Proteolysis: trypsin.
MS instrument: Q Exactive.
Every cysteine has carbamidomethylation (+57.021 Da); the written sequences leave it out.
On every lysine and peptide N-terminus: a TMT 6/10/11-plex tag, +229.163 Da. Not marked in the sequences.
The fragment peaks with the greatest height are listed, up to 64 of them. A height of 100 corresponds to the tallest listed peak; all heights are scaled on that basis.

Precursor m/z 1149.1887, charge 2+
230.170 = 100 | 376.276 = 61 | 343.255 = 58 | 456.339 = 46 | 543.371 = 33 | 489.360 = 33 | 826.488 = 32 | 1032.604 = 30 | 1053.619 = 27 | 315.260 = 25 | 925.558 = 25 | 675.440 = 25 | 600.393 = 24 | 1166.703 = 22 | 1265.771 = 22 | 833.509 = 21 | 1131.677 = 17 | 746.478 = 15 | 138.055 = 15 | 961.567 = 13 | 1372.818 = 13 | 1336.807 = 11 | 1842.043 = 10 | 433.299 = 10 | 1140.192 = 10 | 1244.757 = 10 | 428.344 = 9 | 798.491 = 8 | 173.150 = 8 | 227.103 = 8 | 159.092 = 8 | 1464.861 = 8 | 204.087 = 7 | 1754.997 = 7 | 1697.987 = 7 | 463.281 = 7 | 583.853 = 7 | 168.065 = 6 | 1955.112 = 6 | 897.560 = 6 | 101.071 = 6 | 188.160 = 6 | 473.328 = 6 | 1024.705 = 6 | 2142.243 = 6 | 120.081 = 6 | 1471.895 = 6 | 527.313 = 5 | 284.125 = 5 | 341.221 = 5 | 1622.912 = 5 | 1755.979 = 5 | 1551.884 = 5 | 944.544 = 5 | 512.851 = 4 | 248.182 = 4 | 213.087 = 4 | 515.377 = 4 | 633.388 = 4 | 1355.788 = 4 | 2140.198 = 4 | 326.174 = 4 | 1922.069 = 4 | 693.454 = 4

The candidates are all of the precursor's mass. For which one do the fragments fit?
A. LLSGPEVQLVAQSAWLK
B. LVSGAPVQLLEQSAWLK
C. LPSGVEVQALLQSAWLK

The peptide is LLSGPEVQLVAQSAWLK (A). b and y ion matches: 27 for A, 13 for B and 13 for C.

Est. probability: 0.99
Peak labels: 230.170 is intact tag | 376.276 is y1 | 343.255 is b1 | 456.339 is b2 | 543.371 is b3 | 489.360 is y2 | 826.488 is b6 | 1032.604 is y7 | 1053.619 is b8 | 315.260 is a1 | 925.558 is b7 | 675.440 is y3 | 600.393 is b4 | 1166.703 is b9 | 1265.771 is b10 | 833.509 is y5 | 1131.677 is y8 | 746.478 is y4 | 961.567 is y6 | 1372.818 is y10 | 1336.807 is b11 | 1842.043 is y15 | 1140.192 is precursor-H2O++ | 1244.757 is y9 | 428.344 is a2 | 798.491 is a6 | 227.103 is PE internal | 159.092 is immonium W | 1464.861 is b12 | 1754.997 is y14 | 1697.987 is y13 | 1955.112 is y16 | 897.560 is a7 | 101.071 is immonium Q | 1471.895 is y11 | 284.125 is GPE internal | 341.221 is VQL internal | 1551.884 is b13 | 944.544 is y6-NH3 | 515.377 is a3 | 1355.788 is y10-NH3 | 326.174 is PEV internal